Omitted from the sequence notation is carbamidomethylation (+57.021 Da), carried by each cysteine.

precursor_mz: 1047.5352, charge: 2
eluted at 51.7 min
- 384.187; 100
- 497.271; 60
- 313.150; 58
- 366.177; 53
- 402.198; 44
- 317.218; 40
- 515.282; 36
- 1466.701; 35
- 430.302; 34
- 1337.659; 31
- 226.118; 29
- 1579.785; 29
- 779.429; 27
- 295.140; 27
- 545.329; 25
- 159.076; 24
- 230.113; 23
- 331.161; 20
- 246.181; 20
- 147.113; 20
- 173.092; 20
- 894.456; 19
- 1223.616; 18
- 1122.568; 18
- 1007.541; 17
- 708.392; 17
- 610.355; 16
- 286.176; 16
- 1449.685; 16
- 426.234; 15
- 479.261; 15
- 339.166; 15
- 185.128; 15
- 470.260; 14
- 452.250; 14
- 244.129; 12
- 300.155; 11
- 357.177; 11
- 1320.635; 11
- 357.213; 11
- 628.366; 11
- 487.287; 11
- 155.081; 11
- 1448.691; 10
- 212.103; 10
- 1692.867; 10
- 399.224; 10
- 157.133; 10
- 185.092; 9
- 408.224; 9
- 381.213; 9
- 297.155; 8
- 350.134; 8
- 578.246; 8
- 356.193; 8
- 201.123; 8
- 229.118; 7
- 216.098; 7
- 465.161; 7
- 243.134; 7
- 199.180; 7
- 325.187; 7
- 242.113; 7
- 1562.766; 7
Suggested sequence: SAATALLENTDLDAYDIAVK
Assignment confidence: secure
Lower-ranked matches: none found
Molecular formula: C91H148N22O34
Calculated mass: 2093.0528 Da
Matched intensity: 84%
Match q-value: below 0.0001
Taxon: Aliivibrio salmonicida
Precursor neutral mass: 2093.056 Da
Fragment assignments: y(1) at 147.113 | int. AT-H2O at 155.081 | int. AL-CO at 157.133 | b(2) at 159.076 | int. AT at 173.092 | int. AL at 185.128 | int. DL-CO at 201.123 | b(3)-H2O at 212.103 | int. NT at 216.098 | int. AAT-H2O at 226.118 | int. DL at 229.118 | b(3) at 230.113 | int. LE at 243.134 | int. AAT at 244.129 | y(2) at 246.181 | int. TAL at 286.176 | int. LDA at 300.155 | b(4)-H2O at 313.150 | y(3) at 317.218 | b(4) at 331.161 | int. LEN-H2O at 339.166 | int. DAY at 350.134 | int. LEN at 357.177 | int. ATAL at 357.213 | b(5)-H2O at 384.187 | int. DIAV at 399.224 | b(5) at 402.198 | y(4) at 430.302 | int. DAYD at 465.161 | int. LLEN at 470.260 | a(6) at 487.287 | b(6)-H2O at 497.271 | b(6) at 515.282 | y(5) at 545.329 | b(7)-H2O at 610.355 | b(7) at 628.366 | y(6) at 708.392 | y(7) at 779.429 | y(8) at 894.456 | y(9) at 1007.541 | y(10) at 1122.568 | y(11) at 1223.616 | y(12)-NH3 at 1320.635 | y(12) at 1337.659 | y(13)-H2O at 1448.691 | y(13)-NH3 at 1449.685 | y(13) at 1466.701 | y(14)-NH3 at 1562.766 | y(14) at 1579.785 | y(15) at 1692.867

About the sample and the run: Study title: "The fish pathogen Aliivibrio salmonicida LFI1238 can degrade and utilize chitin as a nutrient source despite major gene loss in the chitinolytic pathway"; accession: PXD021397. The sample is from Aliivibrio salmonicida LFI1238. Sample details: strain: LFI1238; medium: minimal medium with 1% beta-chitin as sole carbon source; time: mid-exponential phase. The protein sample was treated with trypsin for digestion. Spectra were acquired by HCD fragmentation; the instrument was Q Exactive.